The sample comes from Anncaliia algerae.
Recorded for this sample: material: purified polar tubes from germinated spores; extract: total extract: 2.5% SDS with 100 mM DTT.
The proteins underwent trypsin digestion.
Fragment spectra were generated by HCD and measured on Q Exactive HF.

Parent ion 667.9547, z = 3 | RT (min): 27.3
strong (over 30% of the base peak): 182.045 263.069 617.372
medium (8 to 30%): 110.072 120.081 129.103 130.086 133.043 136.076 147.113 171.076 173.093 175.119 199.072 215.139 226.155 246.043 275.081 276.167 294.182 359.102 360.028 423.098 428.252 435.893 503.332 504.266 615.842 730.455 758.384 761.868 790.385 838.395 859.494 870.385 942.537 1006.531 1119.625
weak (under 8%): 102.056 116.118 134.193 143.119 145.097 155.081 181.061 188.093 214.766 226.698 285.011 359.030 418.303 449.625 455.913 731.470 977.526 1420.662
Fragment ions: {"y1": 175.119, "y4": 503.332, "y5": 617.372, "y6": 730.455, "y7": 859.494, "y8": 1006.531, "y9": 1119.625, "y13 2+": 761.868, "y14 2+": 790.385, "y15 2+": 870.385, "b2": 263.069, "b3": 423.098, "y8-CH4SO": 942.537, "y14-CH4SO 2+": 758.384, "y15-CH4SO 2+": 838.395, "b2-CH4SO": 199.072, "b3-CH4SO": 359.102, "C[Carbamidomethyl]GG internal": 275.081, "LNSL internal": 428.252, "imm. E": 102.056, "imm. C(cam)": 133.043}
Top candidate: DM[Oxidation]C[Carbamidomethyl]GGC[Carbamidomethyl]DALM[Oxidation]ELNSLKR [confident, 99%]
Molecular formula: C77H132N24O30S4
Cleavages seen: 10 of 16
Protein match: Polar tube protein 2 (H312_03393, A0A059EWU7)
Protein positions: 264-280
Protein's organism: Anncaliia algerae
Measured neutral mass: 2000.842 Da